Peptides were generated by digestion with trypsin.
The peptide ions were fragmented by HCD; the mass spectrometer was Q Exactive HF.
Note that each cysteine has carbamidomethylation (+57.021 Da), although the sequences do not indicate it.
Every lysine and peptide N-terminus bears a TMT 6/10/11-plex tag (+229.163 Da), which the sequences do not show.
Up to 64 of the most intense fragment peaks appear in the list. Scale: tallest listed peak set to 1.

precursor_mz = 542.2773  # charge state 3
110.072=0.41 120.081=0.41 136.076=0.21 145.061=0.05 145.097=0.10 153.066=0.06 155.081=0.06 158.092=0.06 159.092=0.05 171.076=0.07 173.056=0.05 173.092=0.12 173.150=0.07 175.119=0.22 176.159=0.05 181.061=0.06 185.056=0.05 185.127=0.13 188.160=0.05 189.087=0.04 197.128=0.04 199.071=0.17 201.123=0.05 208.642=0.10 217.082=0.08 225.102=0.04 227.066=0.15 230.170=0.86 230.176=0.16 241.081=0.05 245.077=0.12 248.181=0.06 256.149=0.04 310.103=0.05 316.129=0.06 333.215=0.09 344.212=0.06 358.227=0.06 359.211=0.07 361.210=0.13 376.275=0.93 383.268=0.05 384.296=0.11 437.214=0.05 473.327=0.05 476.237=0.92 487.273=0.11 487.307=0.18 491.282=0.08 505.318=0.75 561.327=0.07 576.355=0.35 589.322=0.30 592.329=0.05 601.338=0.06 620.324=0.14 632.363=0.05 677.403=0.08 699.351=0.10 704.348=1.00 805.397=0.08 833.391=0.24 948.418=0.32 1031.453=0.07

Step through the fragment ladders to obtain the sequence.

The precursor m/z of 542.2773 at charge 3+ translates to a neutral mass of 1623.810 Da.

Starting from water plus a proton (19.018), the y series reads from the C-terminus:
y1 376.275: +357.257 = K(+229.16)
y2 505.318: +129.043 = E
y3 576.355: +71.037 = A
y4 677.403: +101.048 = T
MH+ minus the last y ion: 947.41 = a gap (residues unknown)

b series | from N-terminus | start H+ (1.007):
b1 361.210: +360.203 = M with the terminal +229.16
b2 476.237: +115.027 = D
b3 589.322: +113.085 = L/I
b4 704.348: +115.026 = D
b5 833.391: +129.043 = E
b6 948.418: +115.027 = D

The assignment is MDLDEDTAEK, and calculation gives its mass as 1623.807 Da. The mass differences alone cannot distinguish L from I.

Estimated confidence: confident
Fragment matches: y1 at 376.275; y2 at 505.318; y3 at 576.355; y4 at 677.403; b1 at 361.210; b2 at 476.237; b3 at 589.322; b4 at 704.348; b5 at 833.391; b6 at 948.418; y2-H2O at 487.307; b7-H2O at 1031.453; a1 at 333.215; a3 at 561.327; a5 at 805.397; int(TA-CO) at 145.097; int(TA-H2O) at 155.081; int(TA) at 173.092; int(DT-CO) at 189.087; int(DT-H2O) at 199.071; int(DT) at 217.082; int(DE-H2O) at 227.066; int(DE) at 245.077; whole tag at 230.170